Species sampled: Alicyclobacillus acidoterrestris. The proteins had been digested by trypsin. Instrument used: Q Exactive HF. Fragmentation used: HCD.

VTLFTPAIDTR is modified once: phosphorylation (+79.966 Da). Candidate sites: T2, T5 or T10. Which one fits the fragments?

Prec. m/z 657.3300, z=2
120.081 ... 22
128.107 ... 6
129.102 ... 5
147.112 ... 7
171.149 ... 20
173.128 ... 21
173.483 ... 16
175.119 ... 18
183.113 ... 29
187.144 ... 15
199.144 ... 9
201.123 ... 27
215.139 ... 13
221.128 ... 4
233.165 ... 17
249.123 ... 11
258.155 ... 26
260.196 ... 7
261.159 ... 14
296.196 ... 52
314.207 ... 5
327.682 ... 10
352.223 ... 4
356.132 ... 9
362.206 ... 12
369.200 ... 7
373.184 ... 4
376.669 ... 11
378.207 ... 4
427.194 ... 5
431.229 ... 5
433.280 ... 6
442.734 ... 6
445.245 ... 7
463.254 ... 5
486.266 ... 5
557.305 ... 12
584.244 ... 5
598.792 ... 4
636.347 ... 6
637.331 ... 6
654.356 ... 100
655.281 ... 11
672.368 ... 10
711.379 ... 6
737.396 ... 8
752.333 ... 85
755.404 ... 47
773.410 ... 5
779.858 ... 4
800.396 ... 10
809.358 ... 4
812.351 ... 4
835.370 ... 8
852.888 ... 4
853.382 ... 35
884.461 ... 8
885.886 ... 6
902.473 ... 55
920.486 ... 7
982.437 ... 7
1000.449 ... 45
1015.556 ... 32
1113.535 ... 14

Assigned site T10: VTLFTPAIDT(ph)R. T10 accounts for y(6) 2+ at 376.669, y(5) at 655.281 and y(6) at 752.333, which T5 cannot do. Ion evidence (y(6) at 752.333, y(7) at 853.382 and y(8) at 1000.449) fits T10, not T2.

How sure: 0.99
Ions assigned:
175.119,y(1)
356.132,y(2)
584.244,y(4)
655.281,y(5)
752.333,y(6)
376.669,y(6) 2+
853.382,y(7)
427.194,y(7) 2+
1000.449,y(8)
1113.535,y(9)
201.123,b(2)
314.207,b(3)
258.155,y(2)-H3PO4
373.184,y(3)-H3PO4
486.266,y(4)-H3PO4
557.305,y(5)-H3PO4
654.356,y(6)-H3PO4
327.682,y(6)-H3PO4 2+
755.404,y(7)-H3PO4
835.370,y(7)-H2O
378.207,y(7)-H3PO4 2+
902.473,y(8)-H3PO4
982.437,y(8)-H2O
1015.556,y(9)-H3PO4
598.792,y(10)-H2O 2+
183.113,b(2)-H2O
296.196,b(3)-H2O
173.128,a(2)
187.144,int(TL-CO)
215.139,int(TL)
221.128,int(FT-CO)
233.165,int(LF-CO)
249.123,int(FT)
261.159,int(LF)
362.206,int(TLF)
463.254,int(TLFT)
120.081,F immonium